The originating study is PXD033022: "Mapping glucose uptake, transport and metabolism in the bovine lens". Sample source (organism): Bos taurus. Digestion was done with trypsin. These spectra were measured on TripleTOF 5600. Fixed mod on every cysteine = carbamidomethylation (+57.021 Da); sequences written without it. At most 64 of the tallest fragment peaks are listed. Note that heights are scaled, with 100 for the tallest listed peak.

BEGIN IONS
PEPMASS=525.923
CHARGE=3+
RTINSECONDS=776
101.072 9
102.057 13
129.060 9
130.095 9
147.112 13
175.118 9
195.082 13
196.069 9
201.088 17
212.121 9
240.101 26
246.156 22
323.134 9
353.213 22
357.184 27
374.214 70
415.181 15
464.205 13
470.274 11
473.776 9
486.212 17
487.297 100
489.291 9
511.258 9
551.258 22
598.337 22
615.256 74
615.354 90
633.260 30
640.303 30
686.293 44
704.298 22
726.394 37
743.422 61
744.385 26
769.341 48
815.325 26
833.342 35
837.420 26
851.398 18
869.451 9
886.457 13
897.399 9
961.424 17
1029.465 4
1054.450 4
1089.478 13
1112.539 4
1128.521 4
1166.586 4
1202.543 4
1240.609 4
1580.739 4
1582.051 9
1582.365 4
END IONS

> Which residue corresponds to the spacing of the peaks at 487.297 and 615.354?
gap=128.057; residue=glutamine (Q); residue mass=128.059

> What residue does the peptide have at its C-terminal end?
Arginine, written R.

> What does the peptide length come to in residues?
The peptide has 13 residues.

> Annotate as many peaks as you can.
[(175.118, "y1 +R"), (246.156, "y2 +A"), (374.214, "y3 +Q"), (487.297, "y4 +L"), (615.354, "y5 +Q"), (743.422, "y6 +Q"), (633.260, "b5"), (704.298, "b6 +A"), (833.342, "b7 +E"), (961.424, "b8 +Q"), (1089.478, "b9 +Q"), (1202.543, "b10 +L"), (357.184, "y3-NH3"), (470.274, "y4-NH3"), (598.337, "y5-NH3"), (726.394, "y6-NH3"), (415.181, "b3-H2O"), (486.212, "b4-H2O"), (615.256, "b5-H2O"), (640.303, "b6-CH4SO"), (686.293, "b6-H2O"), (769.341, "b7-CH4SO"), (815.325, "b7-H2O"), (897.399, "b8-CH4SO"), (201.088, "internal-AE"), (101.072, "Q immonium")]

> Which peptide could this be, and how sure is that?
EM[Oxidation]RAEAEQQLQAR
Confidence in the match: confident

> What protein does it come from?
Phakinin (BFSP2, Q28177), residues 376 to 388.

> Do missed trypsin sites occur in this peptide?
The number of missed sites is 1: after R3.

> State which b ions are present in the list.
b5, b6, b7, b8, b9 and b10.